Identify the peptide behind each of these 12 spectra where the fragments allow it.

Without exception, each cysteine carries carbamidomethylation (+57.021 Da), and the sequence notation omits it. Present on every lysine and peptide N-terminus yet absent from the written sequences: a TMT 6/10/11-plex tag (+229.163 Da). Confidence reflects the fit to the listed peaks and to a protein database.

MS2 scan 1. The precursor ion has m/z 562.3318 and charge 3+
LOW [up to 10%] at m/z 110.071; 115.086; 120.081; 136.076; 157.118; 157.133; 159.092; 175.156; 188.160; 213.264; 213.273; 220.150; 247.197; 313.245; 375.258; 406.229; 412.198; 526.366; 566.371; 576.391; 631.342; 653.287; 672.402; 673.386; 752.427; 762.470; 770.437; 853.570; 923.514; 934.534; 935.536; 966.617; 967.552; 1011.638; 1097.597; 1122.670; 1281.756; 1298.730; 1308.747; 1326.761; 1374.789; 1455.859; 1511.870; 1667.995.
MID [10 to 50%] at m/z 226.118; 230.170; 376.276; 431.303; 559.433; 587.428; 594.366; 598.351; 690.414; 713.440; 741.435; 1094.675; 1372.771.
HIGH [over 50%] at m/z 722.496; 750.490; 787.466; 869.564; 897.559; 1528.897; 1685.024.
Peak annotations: {"y1 +K": 376.276, "y3 +SL": 576.391, "y4 +W": 762.470, "b3 +RPD": 598.351, "b6 +PID": 923.514, "imm(W)": 159.092, "tag ion": 230.170}
Hits: {"RPDPIDWSLK": "90%"}
Cleavages seen: 4 of 9; Protein match: Glycine amidinotransferase, mitochondrial (GATM, P50440)

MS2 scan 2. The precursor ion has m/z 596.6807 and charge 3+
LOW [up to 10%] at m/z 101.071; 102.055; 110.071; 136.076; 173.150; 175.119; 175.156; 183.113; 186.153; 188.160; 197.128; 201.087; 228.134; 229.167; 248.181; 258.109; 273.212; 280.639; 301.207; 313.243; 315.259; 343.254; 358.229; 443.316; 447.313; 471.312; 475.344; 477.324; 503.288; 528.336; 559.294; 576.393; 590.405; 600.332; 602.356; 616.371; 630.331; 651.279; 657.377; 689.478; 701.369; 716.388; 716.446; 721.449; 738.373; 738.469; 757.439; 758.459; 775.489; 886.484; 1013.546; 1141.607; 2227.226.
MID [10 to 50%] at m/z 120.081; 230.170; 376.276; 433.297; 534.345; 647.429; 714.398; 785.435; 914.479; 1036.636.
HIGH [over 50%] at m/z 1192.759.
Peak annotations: {"y1 +K": 376.276, "y2 +G": 433.297, "y3 +T": 534.345, "y4 +L": 647.429, "y5 +Q": 775.489, "b1 +L": 343.254, "b2 +Q": 471.312, "b3 +G": 528.336, "b4 +E": 657.377, "b5 +G": 714.398, "b6 +A": 785.435, "b7 +E": 914.479, "b8 +V": 1013.546, "b9 +Q": 1141.607, "y5-NH3": 758.459, "a1": 315.259, "a2": 443.316, "a6": 757.439, "a7": 886.484, "int EGA": 258.109, "imm(Q)": 101.071, "imm(E)": 102.055, "tag ion": 230.170}
Hits: {"LQGEGAEVQLTGK": "99%"}
Cleavages seen: 12 of 12; Protein match: Serine dehydratase-like (SDSL, Q96GA7)

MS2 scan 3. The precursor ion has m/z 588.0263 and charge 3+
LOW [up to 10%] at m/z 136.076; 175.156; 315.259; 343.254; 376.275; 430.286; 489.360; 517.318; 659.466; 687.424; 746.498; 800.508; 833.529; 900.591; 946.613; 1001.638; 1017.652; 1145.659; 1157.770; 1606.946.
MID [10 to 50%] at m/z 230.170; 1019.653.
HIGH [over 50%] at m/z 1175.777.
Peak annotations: {"b4": 900.591, "imm(Y)": 136.076, "tag ion": 230.170}
Hits: {"KAIEAVSPGLYR": "60%", "LKDENSQLK": "5%", "LNKENDTLK": "5%", "none of these": "30%"}

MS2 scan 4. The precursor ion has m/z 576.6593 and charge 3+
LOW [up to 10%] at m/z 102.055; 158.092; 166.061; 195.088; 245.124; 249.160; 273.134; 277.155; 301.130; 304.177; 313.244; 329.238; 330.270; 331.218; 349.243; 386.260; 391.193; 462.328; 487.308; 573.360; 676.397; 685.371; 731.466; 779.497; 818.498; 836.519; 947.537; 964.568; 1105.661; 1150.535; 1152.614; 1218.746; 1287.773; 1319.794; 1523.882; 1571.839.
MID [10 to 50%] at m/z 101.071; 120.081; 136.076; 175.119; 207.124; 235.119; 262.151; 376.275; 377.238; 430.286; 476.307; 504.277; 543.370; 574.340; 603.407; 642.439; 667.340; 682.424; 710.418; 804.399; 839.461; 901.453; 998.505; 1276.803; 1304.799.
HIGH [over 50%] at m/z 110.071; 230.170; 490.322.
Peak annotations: {"y1 +K": 376.275, "y2 +N": 490.322, "y3 +W": 676.397, "b1 +V": 329.238, "b2 +F": 476.307, "b3 +P": 573.360, "b4 +H": 710.418, "b5 +E": 839.461, "a4": 682.424, "imm(E)": 102.055, "imm(H)": 110.071, "imm(F)": 120.081, "tag ion": 230.170}
Hits: {"VFPHEVNWNK": "99%"}
Cleavages seen: 8 of 9; Protein match: General transcription factor 3C polypeptide 1 (GTF3C1, Q12789)

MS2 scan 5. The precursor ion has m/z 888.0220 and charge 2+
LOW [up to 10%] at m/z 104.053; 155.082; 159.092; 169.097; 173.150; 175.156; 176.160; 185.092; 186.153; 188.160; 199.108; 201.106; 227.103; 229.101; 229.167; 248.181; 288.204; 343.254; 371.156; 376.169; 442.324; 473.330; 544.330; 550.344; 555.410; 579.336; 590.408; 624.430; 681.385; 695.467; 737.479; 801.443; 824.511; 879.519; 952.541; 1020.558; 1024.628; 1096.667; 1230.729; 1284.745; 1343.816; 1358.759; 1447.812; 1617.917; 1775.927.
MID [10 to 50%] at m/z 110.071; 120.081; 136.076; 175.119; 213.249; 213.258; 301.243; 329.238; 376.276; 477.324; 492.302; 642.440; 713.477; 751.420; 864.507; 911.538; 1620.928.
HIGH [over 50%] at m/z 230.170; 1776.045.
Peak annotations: {"y1 +K": 376.276, "y2 +T": 477.324, "y3 +L": 590.408, "y4 +F": 737.479, "y5 +S": 824.511, "y6 +S": 911.538, "y7 +L": 1024.628, "b1 +V": 329.238, "b2 +Y": 492.302, "b3 +S": 579.336, "b5 +TA": 751.420, "b6 +L": 864.507, "b8-H2O": 1020.558, "a1": 301.243, "prec-NH3^2": 879.519, "imm(F)": 120.081, "imm(Y)": 136.076, "tag ion": 230.170}
Hits: {"VYSTALSSFLTK": "99%"}
Cleavages seen: 10 of 11; Protein match: Myb-binding protein 1A (MYBBP1A, Q9BQG0)

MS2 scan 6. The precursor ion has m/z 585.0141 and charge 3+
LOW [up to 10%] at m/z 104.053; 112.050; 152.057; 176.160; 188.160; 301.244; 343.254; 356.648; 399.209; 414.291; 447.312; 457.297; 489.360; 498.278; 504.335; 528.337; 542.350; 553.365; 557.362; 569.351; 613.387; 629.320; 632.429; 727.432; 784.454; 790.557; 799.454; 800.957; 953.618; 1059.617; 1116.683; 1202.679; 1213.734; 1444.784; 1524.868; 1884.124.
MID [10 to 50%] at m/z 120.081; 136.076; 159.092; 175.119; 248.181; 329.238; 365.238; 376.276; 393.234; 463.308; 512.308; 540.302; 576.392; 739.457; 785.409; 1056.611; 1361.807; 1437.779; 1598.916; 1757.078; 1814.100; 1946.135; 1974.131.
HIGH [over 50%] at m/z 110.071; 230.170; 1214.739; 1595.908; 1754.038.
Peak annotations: {"y1 +K": 376.276, "y3 +GK": 790.557, "y4 +Y": 953.618, "y5 +Y": 1116.683, "y6 +P": 1213.734, "b1 +Y": 393.234, "b2 +F": 540.302, "a1": 365.238, "a2": 512.308, "imm(F)": 120.081, "imm(Y)": 136.076, "tag ion": 230.170}
Hits: {"YFPYYGKK": "99%"}
Cleavages seen: 6 of 7

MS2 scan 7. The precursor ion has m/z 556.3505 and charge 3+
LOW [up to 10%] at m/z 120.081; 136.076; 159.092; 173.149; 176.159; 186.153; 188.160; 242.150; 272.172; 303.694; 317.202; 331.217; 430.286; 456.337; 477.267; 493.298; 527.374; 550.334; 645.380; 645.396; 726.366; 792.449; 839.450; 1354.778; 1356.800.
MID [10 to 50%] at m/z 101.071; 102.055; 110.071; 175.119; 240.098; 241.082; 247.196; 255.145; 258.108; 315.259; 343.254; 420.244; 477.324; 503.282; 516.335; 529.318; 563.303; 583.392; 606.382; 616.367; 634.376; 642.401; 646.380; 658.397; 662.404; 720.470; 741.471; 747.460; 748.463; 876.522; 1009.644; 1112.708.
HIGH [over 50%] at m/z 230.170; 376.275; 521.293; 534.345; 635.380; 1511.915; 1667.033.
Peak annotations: {"y1 +K": 376.275, "y4 +EFK": 1009.644, "b1 +S": 317.202, "b2 +I": 430.286, "b4 +LD": 658.397, "b7^2 +EFK": 646.380, "prec": 1667.033, "imm(E)": 102.055, "imm(F)": 120.081, "tag ion": 230.170}
Hits: {"SILDEFKK": "90%"}
Cleavages seen: 4 of 7; Protein match: 1-phosphatidylinositol 4,5-bisphosphate phosphodiesterase gamma-2 (PLCG2, P16885)

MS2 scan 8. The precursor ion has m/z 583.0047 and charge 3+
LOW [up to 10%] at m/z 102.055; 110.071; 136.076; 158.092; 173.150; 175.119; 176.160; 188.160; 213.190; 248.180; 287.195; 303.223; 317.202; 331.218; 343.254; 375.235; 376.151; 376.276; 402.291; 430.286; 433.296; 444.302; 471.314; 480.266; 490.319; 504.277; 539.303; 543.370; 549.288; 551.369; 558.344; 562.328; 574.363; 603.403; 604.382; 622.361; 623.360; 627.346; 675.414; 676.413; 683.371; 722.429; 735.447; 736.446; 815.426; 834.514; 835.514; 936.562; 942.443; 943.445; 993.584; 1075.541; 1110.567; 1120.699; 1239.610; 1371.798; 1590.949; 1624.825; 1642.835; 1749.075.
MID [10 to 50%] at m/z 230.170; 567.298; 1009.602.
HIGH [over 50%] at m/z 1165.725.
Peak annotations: {"y1 +R": 175.119, "b1 +L": 343.254, "b2 +S": 430.286, "b9^2": 722.429, "y1-NH3": 158.092, "a2": 402.291, "imm(E)": 102.055, "tag ion": 230.170}
Hits: {"LSDLEEVAKER": "80%", "none of these": "20%"}

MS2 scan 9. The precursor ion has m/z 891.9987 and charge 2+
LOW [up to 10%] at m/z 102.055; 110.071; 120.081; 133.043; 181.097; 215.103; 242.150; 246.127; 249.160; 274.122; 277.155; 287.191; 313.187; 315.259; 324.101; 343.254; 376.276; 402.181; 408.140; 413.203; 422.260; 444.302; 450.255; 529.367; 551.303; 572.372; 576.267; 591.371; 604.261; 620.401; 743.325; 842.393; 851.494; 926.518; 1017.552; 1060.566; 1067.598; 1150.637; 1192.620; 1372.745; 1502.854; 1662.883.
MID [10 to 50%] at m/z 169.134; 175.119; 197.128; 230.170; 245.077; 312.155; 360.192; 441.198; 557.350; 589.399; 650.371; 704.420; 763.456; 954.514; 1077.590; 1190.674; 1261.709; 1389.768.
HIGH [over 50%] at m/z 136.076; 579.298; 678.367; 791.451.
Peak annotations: {"y1 +K": 376.276, "y3 +MI": 620.401, "y8": 1192.620, "b1 +I": 343.254, "b2 +T": 444.302, "b3 +F": 591.371, "a1": 315.259, "imm(F)": 120.081, "imm(C(cam))": 133.043, "tag ion": 230.170}
Hits: {"ITFPCISDMIK": "90%"}
Cleavages seen: 5 of 10; Protein match: Tyrosine-protein kinase Lyn (LYN, P07948)

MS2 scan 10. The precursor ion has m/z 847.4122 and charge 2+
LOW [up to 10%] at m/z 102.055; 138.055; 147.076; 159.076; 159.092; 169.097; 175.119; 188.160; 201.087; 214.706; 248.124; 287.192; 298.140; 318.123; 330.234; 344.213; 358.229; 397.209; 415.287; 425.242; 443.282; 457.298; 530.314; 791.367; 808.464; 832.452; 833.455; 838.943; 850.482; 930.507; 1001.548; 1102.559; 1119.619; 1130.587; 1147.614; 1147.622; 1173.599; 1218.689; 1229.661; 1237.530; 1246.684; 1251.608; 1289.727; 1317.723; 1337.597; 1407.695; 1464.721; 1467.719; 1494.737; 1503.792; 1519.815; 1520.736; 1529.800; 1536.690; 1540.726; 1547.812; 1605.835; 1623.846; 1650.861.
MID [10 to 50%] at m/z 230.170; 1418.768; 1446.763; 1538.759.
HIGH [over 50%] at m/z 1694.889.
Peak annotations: {"y1 +R": 175.119, "y6": 791.367, "y10": 1237.530, "b1 +Q": 358.229, "b2 +V": 457.298, "b8": 1102.559, "b9 +A": 1173.599, "y2-NH3": 318.123, "a1": 330.234, "imm(E)": 102.055, "imm(W)": 159.092, "tag ion": 230.170}
Hits: {"QVSTEEAQAWCR": "90%"}
Cleavages seen: 6 of 11; Protein match: Ras-related protein Rab-9A (RAB9A, P51151)

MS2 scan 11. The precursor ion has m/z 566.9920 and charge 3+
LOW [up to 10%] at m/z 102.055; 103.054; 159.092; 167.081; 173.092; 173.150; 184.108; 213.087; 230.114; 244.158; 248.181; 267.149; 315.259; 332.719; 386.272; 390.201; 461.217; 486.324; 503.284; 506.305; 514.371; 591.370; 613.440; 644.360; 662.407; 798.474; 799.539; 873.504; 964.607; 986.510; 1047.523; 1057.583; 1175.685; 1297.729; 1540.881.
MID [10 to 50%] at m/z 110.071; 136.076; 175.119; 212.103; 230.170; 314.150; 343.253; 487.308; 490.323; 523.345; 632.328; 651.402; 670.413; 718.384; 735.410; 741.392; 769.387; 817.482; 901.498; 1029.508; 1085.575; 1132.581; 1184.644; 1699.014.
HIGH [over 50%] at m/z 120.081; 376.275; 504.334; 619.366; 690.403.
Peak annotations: {"y1 +K": 376.275, "y2 +Q": 504.334, "y3 +F": 651.402, "y4 +F": 798.474, "b1 +L": 343.253, "b2 +F": 490.323, "b3 +E": 619.366, "b4 +A": 690.403, "b6 +PN": 901.498, "y2-H2O": 486.324, "y2-NH3": 487.308, "y2-NH3^2": 244.158, "a1": 315.259, "a3": 591.370, "a4": 662.407, "a6": 873.504, "int PN-CO": 184.108, "int PN": 212.103, "imm(E)": 102.055, "imm(F)": 120.081, "tag ion": 230.170}
Hits: {"LFEAPNFFQK": "99%"}
Cleavages seen: 8 of 9; Protein match: Poly(A) polymerase alpha (PAPOLA, P51003)

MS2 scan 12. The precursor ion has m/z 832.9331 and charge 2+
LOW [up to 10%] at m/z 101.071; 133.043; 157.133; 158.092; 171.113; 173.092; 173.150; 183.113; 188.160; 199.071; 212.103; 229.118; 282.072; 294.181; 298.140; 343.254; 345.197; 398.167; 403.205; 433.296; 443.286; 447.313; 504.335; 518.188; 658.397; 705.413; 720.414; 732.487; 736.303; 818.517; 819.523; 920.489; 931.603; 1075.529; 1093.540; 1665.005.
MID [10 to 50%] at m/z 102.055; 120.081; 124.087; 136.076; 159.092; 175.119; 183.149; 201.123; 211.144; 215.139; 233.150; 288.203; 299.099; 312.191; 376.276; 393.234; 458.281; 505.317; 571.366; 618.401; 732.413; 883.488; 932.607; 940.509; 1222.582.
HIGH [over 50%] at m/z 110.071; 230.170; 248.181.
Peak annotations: {"y2 +TL": 233.150, "y4 +PL": 443.286, "b1 +D": 345.197, "b2 +L": 458.281, "b3 +L": 571.366, "b4 +S": 658.397, "b8": 1093.540, "b9 +E": 1222.582, "y2-H2O": 215.139, "b8-H2O": 1075.529, "imm(E)": 102.055, "imm(C(cam))": 133.043, "tag ion": 230.170}
Hits: {"DLLSCTSSEPLTL": "90%"}
Cleavages seen: 7 of 12; Protein match: Transmembrane protein 54 (TMEM54, Q969K7)

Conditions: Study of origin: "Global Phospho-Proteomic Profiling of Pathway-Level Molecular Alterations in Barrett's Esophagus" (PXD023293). Species: Homo sapiens. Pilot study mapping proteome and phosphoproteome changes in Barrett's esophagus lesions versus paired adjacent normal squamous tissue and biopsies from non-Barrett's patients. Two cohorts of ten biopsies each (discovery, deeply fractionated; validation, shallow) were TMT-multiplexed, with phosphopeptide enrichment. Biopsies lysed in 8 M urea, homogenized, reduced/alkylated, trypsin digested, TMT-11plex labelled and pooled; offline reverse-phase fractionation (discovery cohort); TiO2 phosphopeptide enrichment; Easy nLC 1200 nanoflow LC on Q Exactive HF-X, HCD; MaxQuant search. Protein cleavage by trypsin. The spectra were recorded on Q Exactive HF-X. The peak lists were processed by MaxQuant, which moves fragments of known charge to their 1+ m/z.